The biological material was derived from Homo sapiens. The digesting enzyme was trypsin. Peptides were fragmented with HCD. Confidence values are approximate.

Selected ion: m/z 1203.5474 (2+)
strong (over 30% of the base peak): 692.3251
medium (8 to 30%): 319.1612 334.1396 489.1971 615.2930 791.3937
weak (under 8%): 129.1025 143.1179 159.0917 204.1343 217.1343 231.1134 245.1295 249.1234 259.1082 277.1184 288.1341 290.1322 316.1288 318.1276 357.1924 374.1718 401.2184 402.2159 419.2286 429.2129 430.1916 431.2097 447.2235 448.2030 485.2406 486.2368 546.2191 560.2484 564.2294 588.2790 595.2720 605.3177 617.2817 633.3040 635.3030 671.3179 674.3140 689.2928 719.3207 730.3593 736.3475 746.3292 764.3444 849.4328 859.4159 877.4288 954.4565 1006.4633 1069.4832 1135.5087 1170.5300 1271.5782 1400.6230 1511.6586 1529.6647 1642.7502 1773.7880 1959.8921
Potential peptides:
#1 EFGIWMLEETTDYVPFEDGK	almost certain
Modifications: none; Calculated monoisotopic mass: 2405.0773 Da; Mass error: +1.2 ppm; Matched intensity: 88%; Taxon: Homo sapiens; Observed mass: 2405.080 Da; Stretches of unproven order: E1-F2, G19-K20
Marked peaks: {"204.1343": "y2", "319.1612": "y3", "448.2030": "y4", "595.2720": "y5", "692.3251": "y6", "791.3937": "y7", "954.4565": "y8", "1069.4832": "y9", "1170.5300": "y10", "1271.5782": "y11", "1400.6230": "y12", "1529.6647": "y13", "1642.7502": "y14", "1773.7880": "y15", "277.1184": "b2", "334.1396": "b3", "447.2235": "b4", "633.3040": "b5", "764.3444": "b6", "877.4288": "b7", "1006.4633": "b8", "1135.5087": "b9", "129.1025": "y1-H2O", "430.1916": "y4-H2O", "674.3140": "y6-H2O", "1511.6586": "y13-H2O", "259.1082": "b2-H2O", "316.1288": "b3-H2O", "429.2129": "b4-H2O", "615.2930": "b5-H2O", "746.3292": "b6-H2O", "859.4159": "b7-H2O", "249.1234": "a2", "419.2286": "a4", "736.3475": "a6", "849.4328": "a7", "245.1295": "int(ML)", "290.1322": "int(WM-CO)", "318.1276": "int(WM)", "357.1924": "int(GIW)", "374.1718": "int(MLE)", "431.2097": "int(IWM)", "489.1971": "int(PFED)", "546.2191": "int(PFEDG)", "159.0917": "immonium W"}